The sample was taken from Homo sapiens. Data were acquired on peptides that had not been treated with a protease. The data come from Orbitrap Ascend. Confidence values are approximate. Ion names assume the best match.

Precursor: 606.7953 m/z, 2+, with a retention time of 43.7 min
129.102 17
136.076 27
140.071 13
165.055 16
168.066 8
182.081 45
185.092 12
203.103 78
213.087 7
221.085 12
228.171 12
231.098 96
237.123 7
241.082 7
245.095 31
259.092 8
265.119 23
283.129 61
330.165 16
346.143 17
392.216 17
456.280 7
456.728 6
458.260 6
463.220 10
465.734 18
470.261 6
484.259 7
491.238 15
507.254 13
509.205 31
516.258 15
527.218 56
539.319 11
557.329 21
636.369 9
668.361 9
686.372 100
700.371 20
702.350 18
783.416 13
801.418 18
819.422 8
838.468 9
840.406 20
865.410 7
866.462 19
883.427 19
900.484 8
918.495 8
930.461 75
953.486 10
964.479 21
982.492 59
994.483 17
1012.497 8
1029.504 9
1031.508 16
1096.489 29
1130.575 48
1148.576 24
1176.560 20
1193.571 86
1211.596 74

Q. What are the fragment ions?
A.
182.081	y1 +Y
283.129	y2 +T
527.218	y4 +PM[+15.9949]
883.427	y7 +KVE
982.492	y8 +V
231.098	b2 +TE
330.165	b3 +V
458.260	b4 +K
557.329	b5 +V
686.372	b6 +E
392.216	b7(2+) +P
930.461	b8 +M[+15.9949]
465.734	b8(2+)
1031.508	b9 +T
516.258	b9(2+)
265.119	y2-H2O
463.220	y4-CH4SO
509.205	y4-H2O
819.422	y7-CH4SO
865.410	y7-H2O
918.495	y8-CH4SO
964.479	y8-H2O
213.087	b2-H2O
539.319	b5-H2O
668.361	b6-H2O
866.462	b8-CH4SO
456.728	b8-H2O(2+)
507.254	b9-H2O(2+)
203.103	a2
228.171	internal VK
245.095	internal PM[+15.9949]
346.143	internal PM[+15.9949]T
456.280	internal EVKV
136.076	immonium Y

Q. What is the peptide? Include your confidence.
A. TEVKVEPM[+15.9949]TY [near certain]

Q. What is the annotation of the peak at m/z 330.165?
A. m/z 330.165 is due to b3, that is, the first 3 residues (TEV), charge 1+.

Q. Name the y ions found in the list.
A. y1, y2, y4, y7 and y8.

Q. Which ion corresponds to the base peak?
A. Ion: b6. m/z: 686.372. Corresponds to the first 6 residues (TEVKVE), charge 1+.

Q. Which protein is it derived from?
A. Kinetochore-associated protein DSN1 homolog (DSN1, Q9H410), residues 250 to 259.